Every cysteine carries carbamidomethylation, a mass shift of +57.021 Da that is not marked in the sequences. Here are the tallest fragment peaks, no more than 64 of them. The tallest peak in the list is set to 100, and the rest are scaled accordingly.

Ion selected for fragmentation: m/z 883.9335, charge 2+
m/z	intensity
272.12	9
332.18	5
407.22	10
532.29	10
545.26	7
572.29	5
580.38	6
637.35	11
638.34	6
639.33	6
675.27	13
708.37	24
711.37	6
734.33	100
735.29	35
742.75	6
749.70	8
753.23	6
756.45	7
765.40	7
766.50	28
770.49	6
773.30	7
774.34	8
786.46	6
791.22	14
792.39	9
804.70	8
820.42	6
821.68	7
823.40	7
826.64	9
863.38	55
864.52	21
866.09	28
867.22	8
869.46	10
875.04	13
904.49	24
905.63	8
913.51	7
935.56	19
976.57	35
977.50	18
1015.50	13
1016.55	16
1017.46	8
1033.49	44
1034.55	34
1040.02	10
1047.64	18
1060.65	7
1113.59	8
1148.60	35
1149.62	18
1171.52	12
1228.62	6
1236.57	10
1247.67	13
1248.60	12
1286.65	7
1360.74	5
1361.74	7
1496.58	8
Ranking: {"NEYLVTALEPDSPYR": "99%"}
Modified residues: none | Molecular formula: C79H119N19O27 | Mass error: +0.1 ppm | Explained intensity: 62% | Bonds covered: 8 of 14 | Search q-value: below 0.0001 | Observed mass: 1765.852 Da | Stretches of unproven order: N1-Y3, D11-R15
Annotation: y6 at 734.33, y7 at 863.38, b9 at 1033.49, y8 at 976.57, y6 M+1 at 735.29, y10 at 1148.60, b9 M+1 at 1034.55, b8 at 904.49, y7 M+1 at 864.52, y8 M+1 at 977.50, y10 M+1 at 1149.62, y9 at 1047.64, b9-NH3 at 1016.55, precursor-H2O 2+ at 875.04, y11 at 1247.67, b9-H2O at 1015.50, y11 M+1 at 1248.60, y5 at 637.35, b3 at 407.22, b10-NH3 at 1113.59, b7-NH3 at 774.34, b9-NH3 M+1 at 1017.46, b8 M+1 at 905.63, b7-H2O at 773.30, y5 M+1 at 638.34, b11-NH3 at 1228.62, y12 at 1360.74

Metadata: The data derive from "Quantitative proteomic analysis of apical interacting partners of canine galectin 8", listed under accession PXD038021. The sample derives from Canis lupus familiaris. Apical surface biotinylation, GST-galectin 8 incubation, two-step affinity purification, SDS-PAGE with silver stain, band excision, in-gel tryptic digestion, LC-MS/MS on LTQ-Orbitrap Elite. Sample details: treatment: GST-galectin 8 pull-down; extract: apical biotinylation and two-step affinity purification. The digesting enzyme was trypsin. Run on LTQ Orbitrap Elite, fragmented with CID. Expect fragment mass errors of up to 0.5 m/z.